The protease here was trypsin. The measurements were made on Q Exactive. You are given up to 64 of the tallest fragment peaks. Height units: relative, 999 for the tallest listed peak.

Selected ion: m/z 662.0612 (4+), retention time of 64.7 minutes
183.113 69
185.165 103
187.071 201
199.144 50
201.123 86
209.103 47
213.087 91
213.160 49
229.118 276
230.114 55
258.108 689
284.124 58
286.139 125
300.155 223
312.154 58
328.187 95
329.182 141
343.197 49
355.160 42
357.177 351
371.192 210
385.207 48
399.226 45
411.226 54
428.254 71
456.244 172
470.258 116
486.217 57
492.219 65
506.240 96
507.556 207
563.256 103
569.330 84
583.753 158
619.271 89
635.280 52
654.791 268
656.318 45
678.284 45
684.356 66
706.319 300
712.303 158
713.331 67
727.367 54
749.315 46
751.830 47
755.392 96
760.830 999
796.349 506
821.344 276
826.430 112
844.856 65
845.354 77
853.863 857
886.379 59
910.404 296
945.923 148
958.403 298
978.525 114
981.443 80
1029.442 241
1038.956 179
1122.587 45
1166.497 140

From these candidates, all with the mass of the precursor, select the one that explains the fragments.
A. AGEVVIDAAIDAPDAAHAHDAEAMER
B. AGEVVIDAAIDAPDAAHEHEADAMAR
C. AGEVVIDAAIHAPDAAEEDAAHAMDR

A, that is, AGEVVIDAAIDAPDAAHAHDAEAMER. Count of matched b and y ions: 26 for A, 22 for B and 14 for C.

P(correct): 99%
Peaks accounted for: internal-VI-CO (185.165) | internal-GE (187.071) | internal-VV (199.144) | internal-EV-CO (201.123) | internal-AH (209.103) | internal-PD (213.087) | internal-VI (213.160) | internal-EV (229.118) | a3 (230.114) | b3 (258.108) | internal-DAP (284.124) | internal-GEV (286.139) | internal-IDA (300.155) | internal-EVV (328.187) | a4 (329.182) | internal-APDA (355.160) | b4 (357.177) | internal-IDAA (371.192) | internal-GEVV (385.207) | internal-VIDA (399.226) | b5 (456.244) | internal-PDAAH (492.219) | y4 (506.240) | y14³⁺ (507.556) | internal-PDAAHA (563.256) | b6 (569.330) | y10²⁺ (583.753) | y11²⁺ (619.271) | y5 (635.280) | y12²⁺ (654.791) | b7 (684.356) | y6 (706.319) | y13²⁺ (712.303) | y14-H2O²⁺ (751.830) | b8 (755.392) | y14²⁺ (760.830) | y15²⁺ (796.349) | y7 (821.344) | b9 (826.430) | y16-H2O²⁺ (844.856) | y16-NH3²⁺ (845.354) | y16²⁺ (853.863) | y17²⁺ (910.404) | y18²⁺ (945.923) | y8 (958.403) | y19²⁺ (981.443) | y9 (1029.442) | y20²⁺ (1038.956) | y10 (1166.497)